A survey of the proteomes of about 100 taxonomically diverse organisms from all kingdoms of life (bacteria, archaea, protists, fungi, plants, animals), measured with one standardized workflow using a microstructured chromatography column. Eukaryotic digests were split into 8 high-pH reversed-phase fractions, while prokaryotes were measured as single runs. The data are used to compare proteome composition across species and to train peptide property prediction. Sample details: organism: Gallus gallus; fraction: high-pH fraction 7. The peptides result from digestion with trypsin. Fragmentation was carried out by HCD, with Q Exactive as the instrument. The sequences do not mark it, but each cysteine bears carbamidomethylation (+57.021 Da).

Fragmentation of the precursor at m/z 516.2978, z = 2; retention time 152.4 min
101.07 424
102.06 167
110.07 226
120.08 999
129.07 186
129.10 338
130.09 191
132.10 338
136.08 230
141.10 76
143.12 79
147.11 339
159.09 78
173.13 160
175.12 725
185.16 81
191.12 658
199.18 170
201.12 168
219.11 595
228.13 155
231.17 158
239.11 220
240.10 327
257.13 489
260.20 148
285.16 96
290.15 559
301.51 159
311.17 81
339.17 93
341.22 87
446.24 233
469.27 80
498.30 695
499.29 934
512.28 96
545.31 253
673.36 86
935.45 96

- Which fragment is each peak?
  101.07: Imm-Q, 120.08: Imm-F, 132.10: y1, 191.12: a2, 219.11: b2, 228.13: int. AVG, 231.17: y2, 285.16: int. GVQ, 290.15: b3, 341.22: y3-H2O, 446.24: b5, 469.27: y4-H2O, 673.36: b7

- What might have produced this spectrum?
  AFAVGVQQVL, almost certain, 99%

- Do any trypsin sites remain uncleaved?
  No.

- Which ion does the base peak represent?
  The peak at m/z 120.08 comes from Imm-F, that is, the immonium ion of phenylalanine.

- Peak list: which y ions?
  y1 and y2.